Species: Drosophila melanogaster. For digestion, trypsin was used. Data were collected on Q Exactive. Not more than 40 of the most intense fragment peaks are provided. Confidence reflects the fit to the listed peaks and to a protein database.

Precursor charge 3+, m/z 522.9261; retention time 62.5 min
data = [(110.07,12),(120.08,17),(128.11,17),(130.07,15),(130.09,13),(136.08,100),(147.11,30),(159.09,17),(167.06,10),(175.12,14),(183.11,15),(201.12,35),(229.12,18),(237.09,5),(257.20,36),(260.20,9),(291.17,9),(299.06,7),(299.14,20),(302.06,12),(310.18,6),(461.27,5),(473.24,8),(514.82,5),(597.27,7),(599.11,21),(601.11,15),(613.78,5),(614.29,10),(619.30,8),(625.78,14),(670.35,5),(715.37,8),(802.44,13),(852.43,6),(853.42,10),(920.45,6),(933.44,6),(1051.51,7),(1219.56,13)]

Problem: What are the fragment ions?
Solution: {"imm(H)": 110.07, "y1-NH3": 130.09, "imm(Y)": 136.08, "y1": 147.11, "a2": 201.12, "b2": 229.12, "y2": 310.18, "y3": 473.24, "y5": 715.37, "y6": 852.43}

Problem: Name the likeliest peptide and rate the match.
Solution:
1) LDINMQHLEYYK	confident, 99%

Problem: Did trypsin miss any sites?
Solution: No, none.

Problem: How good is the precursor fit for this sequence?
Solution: Theory gives m/z 522.9255; the error is then +1.1 ppm.